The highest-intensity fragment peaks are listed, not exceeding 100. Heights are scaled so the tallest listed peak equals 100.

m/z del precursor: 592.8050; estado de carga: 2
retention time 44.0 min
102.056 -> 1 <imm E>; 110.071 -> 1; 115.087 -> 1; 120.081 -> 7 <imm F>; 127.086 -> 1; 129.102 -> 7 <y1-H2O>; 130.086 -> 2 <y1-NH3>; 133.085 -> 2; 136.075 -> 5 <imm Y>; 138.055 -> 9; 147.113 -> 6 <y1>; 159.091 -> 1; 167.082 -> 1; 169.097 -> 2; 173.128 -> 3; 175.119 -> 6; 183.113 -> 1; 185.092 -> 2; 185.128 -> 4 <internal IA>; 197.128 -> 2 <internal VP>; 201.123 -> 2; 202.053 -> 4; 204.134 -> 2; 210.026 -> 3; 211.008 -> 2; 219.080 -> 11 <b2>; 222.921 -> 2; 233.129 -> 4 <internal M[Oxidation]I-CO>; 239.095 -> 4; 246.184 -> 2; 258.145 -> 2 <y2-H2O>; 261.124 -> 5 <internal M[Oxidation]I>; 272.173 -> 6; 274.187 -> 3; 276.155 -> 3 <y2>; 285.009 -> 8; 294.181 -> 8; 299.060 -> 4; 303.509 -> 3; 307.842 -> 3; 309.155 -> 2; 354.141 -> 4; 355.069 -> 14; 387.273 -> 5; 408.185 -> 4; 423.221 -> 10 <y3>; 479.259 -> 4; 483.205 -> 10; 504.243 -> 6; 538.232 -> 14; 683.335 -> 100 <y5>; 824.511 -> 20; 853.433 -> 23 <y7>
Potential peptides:
  AM[Oxidation]IAVPYFEK	secure
PTMs: oxidation on M2
Error: +0.6 ppm
Protein: Peptidase M3A/M3B catalytic domain-containing protein (CHLRE_01g023350v5, A0A2K3E673)
Precursor neutral mass: 1183.595 Da
Residues whose order the peaks leave open: A1-M2, A4-V5, P6-Y7

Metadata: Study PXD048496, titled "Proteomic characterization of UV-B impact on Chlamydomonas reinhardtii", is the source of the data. The sample was prepared from Chlamydomonas reinhardtii. Recorded for this sample: material: cells, membrane-enriched pellet; treatment: UV-B; time: 16 h; medium: High Salt Medium. Proteolytic enzyme: trypsin. The experiment used Q Exactive HF as its mass spectrometer.